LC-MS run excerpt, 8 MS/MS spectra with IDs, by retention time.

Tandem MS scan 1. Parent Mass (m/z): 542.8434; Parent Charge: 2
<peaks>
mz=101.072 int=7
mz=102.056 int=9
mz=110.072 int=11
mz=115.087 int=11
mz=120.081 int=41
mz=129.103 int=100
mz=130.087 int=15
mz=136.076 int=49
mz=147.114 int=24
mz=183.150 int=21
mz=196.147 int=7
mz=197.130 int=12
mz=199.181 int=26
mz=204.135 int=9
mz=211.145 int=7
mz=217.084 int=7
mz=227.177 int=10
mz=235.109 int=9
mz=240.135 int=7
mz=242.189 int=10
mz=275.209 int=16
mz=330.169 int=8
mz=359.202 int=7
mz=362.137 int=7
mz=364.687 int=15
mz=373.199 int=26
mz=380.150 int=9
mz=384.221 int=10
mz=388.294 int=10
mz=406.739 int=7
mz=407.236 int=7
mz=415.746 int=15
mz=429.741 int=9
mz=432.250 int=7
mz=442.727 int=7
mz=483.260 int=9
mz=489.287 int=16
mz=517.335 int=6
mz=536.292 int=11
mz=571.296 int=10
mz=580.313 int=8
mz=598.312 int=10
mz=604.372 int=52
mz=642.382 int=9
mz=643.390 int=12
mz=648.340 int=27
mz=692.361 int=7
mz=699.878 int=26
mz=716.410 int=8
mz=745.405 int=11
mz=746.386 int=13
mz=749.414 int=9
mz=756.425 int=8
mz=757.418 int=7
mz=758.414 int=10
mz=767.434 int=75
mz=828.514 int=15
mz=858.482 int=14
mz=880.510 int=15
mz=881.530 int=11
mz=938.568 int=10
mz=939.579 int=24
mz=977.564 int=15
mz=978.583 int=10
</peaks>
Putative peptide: KQLAIVLDGK (90%)
Modifications: none
Mass error: +6.5 ppm
Explained intensity: 20%
Interpreted peaks:
imm(Q)	101.072
y1-H2O	129.103
y1-NH3	130.087
y1	147.114
y2	204.135
b2-NH3	240.135
y4	432.250
y8	828.514
b8	881.530
b9	938.568

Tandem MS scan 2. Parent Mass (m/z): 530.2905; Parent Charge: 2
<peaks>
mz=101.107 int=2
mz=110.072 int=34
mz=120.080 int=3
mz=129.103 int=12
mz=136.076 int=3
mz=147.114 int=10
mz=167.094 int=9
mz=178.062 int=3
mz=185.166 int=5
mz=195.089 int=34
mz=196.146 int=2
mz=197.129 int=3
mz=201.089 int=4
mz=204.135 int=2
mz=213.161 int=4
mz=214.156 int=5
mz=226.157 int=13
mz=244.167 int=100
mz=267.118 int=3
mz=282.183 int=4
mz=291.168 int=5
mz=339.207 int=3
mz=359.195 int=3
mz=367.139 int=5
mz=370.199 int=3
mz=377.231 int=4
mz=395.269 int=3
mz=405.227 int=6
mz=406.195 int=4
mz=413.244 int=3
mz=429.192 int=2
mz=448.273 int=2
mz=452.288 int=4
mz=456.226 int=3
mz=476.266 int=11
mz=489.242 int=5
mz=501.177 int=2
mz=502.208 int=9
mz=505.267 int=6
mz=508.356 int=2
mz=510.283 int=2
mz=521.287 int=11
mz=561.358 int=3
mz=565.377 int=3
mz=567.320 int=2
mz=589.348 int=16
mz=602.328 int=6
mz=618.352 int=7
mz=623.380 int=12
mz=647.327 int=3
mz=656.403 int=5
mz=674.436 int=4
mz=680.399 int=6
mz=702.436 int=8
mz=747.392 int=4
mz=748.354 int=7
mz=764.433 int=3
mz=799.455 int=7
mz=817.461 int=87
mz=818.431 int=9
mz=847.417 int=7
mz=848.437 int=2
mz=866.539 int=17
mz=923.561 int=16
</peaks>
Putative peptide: QLAELVDSGK (90%)
Modifications: none
Mass error: +5.3 ppm
Explained intensity: 13%
Interpreted peaks:
imm(K)	101.107
y1-H2O	129.103
y1	147.114
y2	204.135
a2	214.156
y3	291.168
y4	406.195
y5	505.267
precursor-H2O++	521.287
y6	618.352
y7	747.392
y8	818.431
Apparently also in the isolation window: HGPIALIDPK, charge 2, m/z 530.81; its peaks: b2 195.089, y2 244.167, y3 359.195, b4 405.227, b5 476.266, b6 589.348, y6 656.403, b7 702.436, b8 817.461, y8 866.539, y9 923.561

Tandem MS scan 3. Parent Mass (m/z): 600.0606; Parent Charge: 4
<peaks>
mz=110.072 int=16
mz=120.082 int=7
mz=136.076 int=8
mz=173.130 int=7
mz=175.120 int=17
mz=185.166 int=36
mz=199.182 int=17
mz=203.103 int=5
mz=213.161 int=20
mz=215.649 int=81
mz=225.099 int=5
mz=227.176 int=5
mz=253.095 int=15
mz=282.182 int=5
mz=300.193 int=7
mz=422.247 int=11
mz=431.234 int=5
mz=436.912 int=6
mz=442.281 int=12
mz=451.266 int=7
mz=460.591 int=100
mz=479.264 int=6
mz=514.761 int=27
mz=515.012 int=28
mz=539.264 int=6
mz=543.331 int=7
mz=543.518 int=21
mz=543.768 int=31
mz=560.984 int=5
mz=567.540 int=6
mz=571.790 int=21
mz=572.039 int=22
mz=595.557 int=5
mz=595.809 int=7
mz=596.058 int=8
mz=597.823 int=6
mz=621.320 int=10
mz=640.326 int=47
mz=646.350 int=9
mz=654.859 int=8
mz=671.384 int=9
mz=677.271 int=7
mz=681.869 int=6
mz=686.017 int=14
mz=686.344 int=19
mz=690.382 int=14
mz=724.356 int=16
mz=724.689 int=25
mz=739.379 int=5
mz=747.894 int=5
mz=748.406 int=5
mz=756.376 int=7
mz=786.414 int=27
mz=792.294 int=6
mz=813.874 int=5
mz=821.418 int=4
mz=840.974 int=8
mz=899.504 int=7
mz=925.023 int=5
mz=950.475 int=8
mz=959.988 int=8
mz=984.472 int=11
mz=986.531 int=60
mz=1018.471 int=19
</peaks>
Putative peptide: ILDHGGYFDAPPRDLANDVRR (99%)
Modifications: none
Mass error: +6.1 ppm
Explained intensity: 70%
Interpreted peaks:
imm(H)	110.072
imm(F)	120.082
imm(Y)	136.076
y1	175.120
a2	199.182
y3++	215.649
int. DH-CO	225.099
b2	227.176
int. DH	253.095
y7++	422.247
y11+++	436.912
a4	451.266
y12+++	460.591
b4	479.264
y18++++	514.761
y18++++ isotope	515.012
y19++++	543.518
y19++++ isotope	543.768
y20++++	571.790
y20++++ isotope	572.039
precursor-H2O++++	595.557
precursor-NH3++++	595.809
precursor-NH3++++ isotope	596.058
y10-NH3++	597.823
y16+++	621.320
y17+++	640.326
y11-NH3++	646.350
y11++	654.859
y12-NH3++	681.869
y18+++	686.017
y12++	690.382
y19+++	724.356
y19+++ isotope	724.689
y13-NH3++	739.379
y13++	747.894
b7	756.376
y17++	959.988
b18++	984.472
b9	1018.471
Apparently also in the isolation window: IVSIDQTPIGR, charge 2, m/z 599.85; its peaks: b2 213.161, b3 300.193, y4 442.281, y5 543.331, y6 671.384, y7 786.414, y8 899.504, y9 986.531

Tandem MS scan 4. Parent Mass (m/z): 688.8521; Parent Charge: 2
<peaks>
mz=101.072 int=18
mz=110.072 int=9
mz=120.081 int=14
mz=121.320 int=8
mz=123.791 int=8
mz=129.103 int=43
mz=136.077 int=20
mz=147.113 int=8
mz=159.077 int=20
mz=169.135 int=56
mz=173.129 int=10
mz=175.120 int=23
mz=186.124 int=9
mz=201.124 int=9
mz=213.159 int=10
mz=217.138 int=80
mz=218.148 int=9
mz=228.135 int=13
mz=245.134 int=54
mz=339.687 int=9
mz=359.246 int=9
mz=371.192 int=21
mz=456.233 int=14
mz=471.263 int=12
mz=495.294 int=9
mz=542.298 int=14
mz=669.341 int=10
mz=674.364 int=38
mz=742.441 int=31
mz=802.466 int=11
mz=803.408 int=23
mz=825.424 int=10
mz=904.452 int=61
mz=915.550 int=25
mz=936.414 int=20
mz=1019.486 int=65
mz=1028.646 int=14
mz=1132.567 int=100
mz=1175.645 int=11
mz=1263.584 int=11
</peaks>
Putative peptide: LMLDTEWEIAR (99%)
Modifications: none
Mass error: +6.6 ppm
Explained intensity: 50%
Interpreted peaks:
y1	175.120
a2	217.138
b2	245.134
y3	359.246
y4-NH3	471.263
y5	674.364
y6	803.408
y7	904.452
y8	1019.486
y9	1132.567

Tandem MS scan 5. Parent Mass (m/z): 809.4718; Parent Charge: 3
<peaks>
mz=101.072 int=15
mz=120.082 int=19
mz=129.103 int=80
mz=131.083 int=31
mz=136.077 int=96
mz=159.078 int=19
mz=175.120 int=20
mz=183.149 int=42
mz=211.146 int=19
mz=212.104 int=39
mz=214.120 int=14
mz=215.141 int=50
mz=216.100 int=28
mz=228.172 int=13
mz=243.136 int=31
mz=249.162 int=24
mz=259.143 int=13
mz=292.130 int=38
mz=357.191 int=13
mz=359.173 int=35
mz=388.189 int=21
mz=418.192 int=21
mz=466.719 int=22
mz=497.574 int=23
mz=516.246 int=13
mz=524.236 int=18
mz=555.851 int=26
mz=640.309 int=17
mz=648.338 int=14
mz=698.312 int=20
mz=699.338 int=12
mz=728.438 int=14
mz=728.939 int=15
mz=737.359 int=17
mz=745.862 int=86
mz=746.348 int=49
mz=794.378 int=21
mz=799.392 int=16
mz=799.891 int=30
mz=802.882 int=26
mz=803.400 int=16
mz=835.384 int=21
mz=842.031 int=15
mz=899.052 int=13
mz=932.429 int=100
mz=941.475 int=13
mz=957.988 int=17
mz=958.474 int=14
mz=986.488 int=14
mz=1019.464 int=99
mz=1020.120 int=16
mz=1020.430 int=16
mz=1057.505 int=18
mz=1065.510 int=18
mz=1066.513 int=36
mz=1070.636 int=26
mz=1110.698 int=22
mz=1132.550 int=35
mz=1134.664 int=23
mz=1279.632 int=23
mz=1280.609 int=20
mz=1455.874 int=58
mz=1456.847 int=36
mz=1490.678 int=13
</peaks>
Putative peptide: SAGATGWIVKPFTPDQLLAVVKK (90%)
Modifications: none
Mass error: +8.3 ppm
Explained intensity: 24%
Interpreted peaks:
imm(Q)	101.072
imm(F)	120.082
y1-H2O	129.103
a2	131.083
b2	159.078
b3	216.100
b5	388.189
y10++	555.851
y13++	728.438
y13++ isotope	728.939
y15++	842.031
y18++	1020.120
y19++	1070.636
y10	1110.698
y21++	1134.664
y13	1455.874

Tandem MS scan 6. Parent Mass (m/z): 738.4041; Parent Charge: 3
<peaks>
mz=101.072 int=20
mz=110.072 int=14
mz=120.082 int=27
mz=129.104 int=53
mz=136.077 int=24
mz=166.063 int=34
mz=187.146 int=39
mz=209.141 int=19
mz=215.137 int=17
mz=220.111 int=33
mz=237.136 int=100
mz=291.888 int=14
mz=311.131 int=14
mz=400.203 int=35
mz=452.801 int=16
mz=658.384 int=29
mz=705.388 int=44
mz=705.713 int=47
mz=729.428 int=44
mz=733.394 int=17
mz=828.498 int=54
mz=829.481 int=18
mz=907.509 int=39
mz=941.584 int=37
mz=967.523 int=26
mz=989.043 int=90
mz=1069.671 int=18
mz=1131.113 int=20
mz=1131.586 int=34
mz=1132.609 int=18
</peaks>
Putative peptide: VHYAETAETAAKLVAGILAER (90%)
Modifications: none
Mass error: +2.4 ppm
Explained intensity: 55%
Interpreted peaks:
imm(H)	110.072
imm(Y)	136.077
a2	209.141
b2	237.136
b3	400.203
y6	658.384
y20+++	705.388
y7	729.428
y8	828.498
y18++	907.509
y9	941.584
y19++	989.043
y10	1069.671

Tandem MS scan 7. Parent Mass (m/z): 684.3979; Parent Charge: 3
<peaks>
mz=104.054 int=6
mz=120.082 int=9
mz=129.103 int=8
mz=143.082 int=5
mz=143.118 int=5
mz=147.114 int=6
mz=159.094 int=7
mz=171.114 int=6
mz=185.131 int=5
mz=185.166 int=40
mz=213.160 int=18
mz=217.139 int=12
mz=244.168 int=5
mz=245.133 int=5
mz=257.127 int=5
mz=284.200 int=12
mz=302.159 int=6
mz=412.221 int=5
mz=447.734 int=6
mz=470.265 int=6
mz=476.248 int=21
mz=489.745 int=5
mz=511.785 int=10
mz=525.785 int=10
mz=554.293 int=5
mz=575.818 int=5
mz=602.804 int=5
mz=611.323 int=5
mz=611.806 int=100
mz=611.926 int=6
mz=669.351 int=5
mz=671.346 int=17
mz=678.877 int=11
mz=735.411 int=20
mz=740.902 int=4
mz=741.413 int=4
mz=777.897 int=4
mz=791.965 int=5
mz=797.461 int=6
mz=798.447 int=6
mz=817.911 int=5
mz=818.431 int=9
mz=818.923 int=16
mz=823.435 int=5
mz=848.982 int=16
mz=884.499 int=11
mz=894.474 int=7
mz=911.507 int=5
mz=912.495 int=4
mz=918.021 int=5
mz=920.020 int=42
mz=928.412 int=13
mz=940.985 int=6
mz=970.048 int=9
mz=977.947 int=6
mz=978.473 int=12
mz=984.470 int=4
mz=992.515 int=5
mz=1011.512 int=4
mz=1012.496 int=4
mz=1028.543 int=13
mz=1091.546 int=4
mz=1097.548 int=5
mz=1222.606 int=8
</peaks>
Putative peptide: LVAANILGRPVEEAMNILK (99%)
Modifications: none
Mass error: +5.4 ppm
Explained intensity: 34%
Interpreted peaks:
imm(M)	104.054
y1-H2O	129.103
y1	147.114
a2	185.166
b2	213.160
y4++	244.168
int. AAN	257.127
b3	284.200
y12++	678.877
y13++	735.411
y14++	791.965
y15++	848.982
y16++	884.499
y17-NH3++	911.507
y17++	920.020
y9-H2O	1028.543

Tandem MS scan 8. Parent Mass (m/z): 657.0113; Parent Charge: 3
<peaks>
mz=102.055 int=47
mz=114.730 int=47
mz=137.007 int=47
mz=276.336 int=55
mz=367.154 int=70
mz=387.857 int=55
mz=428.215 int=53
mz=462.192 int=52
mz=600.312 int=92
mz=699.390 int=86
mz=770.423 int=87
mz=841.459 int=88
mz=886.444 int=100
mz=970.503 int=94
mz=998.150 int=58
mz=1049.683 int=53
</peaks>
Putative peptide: TPTQVLDMIEAAVSHAASK (90%)
Modifications: none
Mass error: +6.8 ppm
Explained intensity: 60%
Interpreted peaks:
imm(E)	102.055
b4	428.215
y6	600.312
y7	699.390
y8	770.423
y9	841.459
b8	886.444
y10	970.503

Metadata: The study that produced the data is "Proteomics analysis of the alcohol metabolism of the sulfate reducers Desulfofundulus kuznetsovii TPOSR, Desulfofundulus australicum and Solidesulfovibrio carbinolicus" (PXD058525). Conditions of this sample: material: cells; genotype: wild type; treatment: electron donor: ethanol; dose: 20 mM; medium: sulfate basal medium with cobalt and vitamin B12; time: mid-exponential phase. The digest was prepared with trypsin. The instrument in this experiment was Orbitrap Exploris 480; ions were fragmented by HCD.